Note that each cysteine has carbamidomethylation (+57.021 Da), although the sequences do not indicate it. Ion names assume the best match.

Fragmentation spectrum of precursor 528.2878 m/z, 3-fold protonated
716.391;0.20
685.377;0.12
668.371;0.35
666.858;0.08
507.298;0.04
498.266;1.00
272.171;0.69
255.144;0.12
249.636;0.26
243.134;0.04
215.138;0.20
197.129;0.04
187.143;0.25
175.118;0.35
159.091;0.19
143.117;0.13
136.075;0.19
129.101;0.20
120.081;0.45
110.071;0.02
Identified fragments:
175.118 → y(1) +R
272.171 → y(2) +P
498.266 → y(4) +PE
249.636 → y(4)++
668.371 → y(6) +GI
215.138 → b(2) +TL
685.377 → b(6)
255.144 → y(2)-NH3
197.129 → b(2)-H2O
187.143 → a(2)
243.134 → internal LE
Best hit: TLELLDMVGIPEPR
P(correct): 0.90
Runners-up: nothing close
PTMs: none | Chemical formula: C70H119N17O22S | Intensity explained: 69% | Bond coverage: 6 of 13 | Taxon: Pseudomonas putida | Observed mass: 1581.842 Da | Order taken from the database: T1-L2, E3-D6, M7-V8, G9-I10, P11-E12

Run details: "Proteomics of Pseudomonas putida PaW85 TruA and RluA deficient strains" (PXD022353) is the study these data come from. The sample was sourced from Pseudomonas putida KT2440. Conditions of this sample: strain: PaW85 (KT2440 isogenic); material: whole cells; genotype: rluA deletion; medium: M9 glucose + casamino acids; time: mid-log phase. The protease used was trypsin. For these measurements the instrument was LTQ Orbitrap XL.